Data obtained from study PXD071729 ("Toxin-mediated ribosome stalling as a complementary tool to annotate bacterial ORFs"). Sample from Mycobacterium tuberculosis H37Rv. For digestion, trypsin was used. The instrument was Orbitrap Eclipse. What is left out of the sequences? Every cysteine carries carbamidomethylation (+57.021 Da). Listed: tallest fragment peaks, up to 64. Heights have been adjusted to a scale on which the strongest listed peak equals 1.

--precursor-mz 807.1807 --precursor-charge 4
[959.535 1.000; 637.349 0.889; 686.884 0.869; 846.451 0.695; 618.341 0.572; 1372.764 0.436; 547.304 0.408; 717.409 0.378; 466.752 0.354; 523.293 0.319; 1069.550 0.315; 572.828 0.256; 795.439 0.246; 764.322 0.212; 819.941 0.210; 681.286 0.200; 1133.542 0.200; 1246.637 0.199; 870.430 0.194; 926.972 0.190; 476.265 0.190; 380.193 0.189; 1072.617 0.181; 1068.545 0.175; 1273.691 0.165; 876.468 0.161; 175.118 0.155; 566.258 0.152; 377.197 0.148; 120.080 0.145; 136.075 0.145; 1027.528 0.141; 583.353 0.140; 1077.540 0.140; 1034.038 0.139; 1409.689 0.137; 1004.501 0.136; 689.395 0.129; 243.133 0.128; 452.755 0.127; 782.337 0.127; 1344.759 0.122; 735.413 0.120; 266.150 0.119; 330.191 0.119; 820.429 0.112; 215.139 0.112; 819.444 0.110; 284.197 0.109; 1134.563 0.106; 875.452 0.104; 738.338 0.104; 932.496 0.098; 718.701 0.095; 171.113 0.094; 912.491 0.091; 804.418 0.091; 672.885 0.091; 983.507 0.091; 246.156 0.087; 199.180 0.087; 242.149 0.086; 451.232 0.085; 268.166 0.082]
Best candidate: VRDVLPDHLVEVPPANADDTIIEVAAVMAR (confidence 99%)
Modified residues: none | Error: +2.3 ppm | Matched intensity: 73% | Taxon: Mycobacterium tuberculosis | Neutral mass: 3224.694 Da | Order taken from the database: V1-L5, P6-D7, P14-N16, A17-T20
Ions assigned:
* 175.12 = y1
* 246.16 = y2
* 377.20 = y3
* 476.27 = y4
* 547.30 = y5
* 618.34 = y6
* 717.41 = y7
* 846.45 = y8
* 959.54 = y9
* 1072.62 = y10
* 583.35 = b5
* 795.44 = b7
* 932.50 = b8
* 466.75 = b8(2+)
* 523.29 = b9(2+)
* 572.83 = b10(2+)
* 1273.69 = b11
* 637.35 = b11(2+)
* 1372.76 = b12
* 686.88 = b12(2+)
* 735.41 = b13(2+)
* 876.47 = b16(2+)
* 1077.54 = b20(2+)
* 718.70 = b20(3+)
* 870.43 = y17-NH3(2+)
* 120.08 = b2-NH3(2+)
* 1068.55 = b20-H2O(2+)
* 1246.64 = b23-NH3(2+)
* 1344.76 = a12
* 171.11 = internal-VA
* 215.14 = internal-TI
* 242.15 = internal-VAA
* 243.13 = internal-IE
* 266.15 = internal-PPA
* 380.19 = internal-PPAN
* 451.23 = internal-PPANA
* 566.26 = internal-PPANAD